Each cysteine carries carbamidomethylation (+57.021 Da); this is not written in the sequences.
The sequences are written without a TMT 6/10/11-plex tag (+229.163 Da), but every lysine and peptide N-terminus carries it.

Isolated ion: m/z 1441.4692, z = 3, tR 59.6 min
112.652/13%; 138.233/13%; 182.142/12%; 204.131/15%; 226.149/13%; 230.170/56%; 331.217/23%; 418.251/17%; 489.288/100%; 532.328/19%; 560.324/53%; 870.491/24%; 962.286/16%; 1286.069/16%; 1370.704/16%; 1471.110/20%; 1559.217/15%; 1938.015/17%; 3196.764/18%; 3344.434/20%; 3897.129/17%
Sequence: TSAAPGGVPLQPQDLEFTKLPNGLVIASLENYAPLSR
Confidence: uncertain
Measured neutral mass: 4321.386 Da
Labelled peaks: {"b1": 331.22, "b2": 418.25, "b3": 489.29, "b4": 560.32, "b8": 870.49, "b17": 1938.02, "a4": 532.33, "intact tag": 230.17}

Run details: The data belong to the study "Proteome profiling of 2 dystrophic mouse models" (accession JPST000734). Sample: Mus musculus. Recorded for this sample: strain: C57BL/6 background; material: tibialis anterior muscle; health: mixed: healthy and Duchenne muscular dystrophy models; time: 80 weeks of age; multiplexed genotypes: wild type, mdx, mdx52 (3 mice each); fraction: IEF fraction 70. enzyme=trypsin. Setup: Q Exactive, HCD.